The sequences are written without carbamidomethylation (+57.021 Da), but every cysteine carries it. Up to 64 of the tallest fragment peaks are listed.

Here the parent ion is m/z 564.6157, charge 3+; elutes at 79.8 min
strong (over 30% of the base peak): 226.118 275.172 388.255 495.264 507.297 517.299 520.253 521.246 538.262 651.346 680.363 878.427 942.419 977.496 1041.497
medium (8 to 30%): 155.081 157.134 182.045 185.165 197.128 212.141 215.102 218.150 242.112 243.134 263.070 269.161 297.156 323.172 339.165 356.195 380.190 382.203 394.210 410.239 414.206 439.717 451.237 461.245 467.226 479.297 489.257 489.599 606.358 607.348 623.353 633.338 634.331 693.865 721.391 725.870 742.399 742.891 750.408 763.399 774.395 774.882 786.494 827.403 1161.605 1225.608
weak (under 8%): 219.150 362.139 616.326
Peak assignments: 218.150: y2 +AK; 275.172: y3 +G; 388.255: y4 +I; 517.299: y5 +E; 680.363: y6 +Y; 827.403: y7 +M[Oxidation]; 414.206: y7^2; 942.419: y8 +D; 1041.497: y9 +V; 521.246: y9^2; 1225.608: y11 +AL; 725.870: y13^2 +PQ; 774.395: y14^2 +P; 242.112: b3 +SGP; 339.165: b4 +P; 467.226: b5 +Q; 538.262: b6 +A; 651.346: b7 +L; 750.408: b8 +V; 763.399: y7-CH4SO; 382.203: y7-CH4SO^2; 878.427: y8-CH4SO; 977.496: y9-CH4SO; 693.865: y13-CH4SO^2; 742.399: y14-CH4SO^2; 520.253: b6-H2O; 633.338: b7-H2O; 634.331: b7-NH3; 623.353: a7; 155.081: int GP; 215.102: int VD; 226.118: int PQ; 243.134: int EI; 263.070: int DM[Oxidation]; 297.156: int PQA; 323.172: int PPQ; 362.139: int VDM[Oxidation]; 394.210: int PPQA; 410.239: int PQAL; 507.297: int PPQAL; 606.358: int PPQALV
Putative IDs: {"SGPPQALVDM[Oxidation]YEIGAK": "99%"}
Modified residues: oxidation on M10
Explained intensity: 79%
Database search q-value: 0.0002
Organism: Ramazzottius varieornatus
Measured neutral mass: 1690.825 Da

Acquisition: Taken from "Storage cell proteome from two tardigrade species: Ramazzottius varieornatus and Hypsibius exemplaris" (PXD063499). The study's record names Ramazzottius varieornatus and Hypsibius exemplaris. Protein cleavage by trypsin. The mass spectrometer used was Orbitrap Exploris 480, with HCD as the fragmentation method.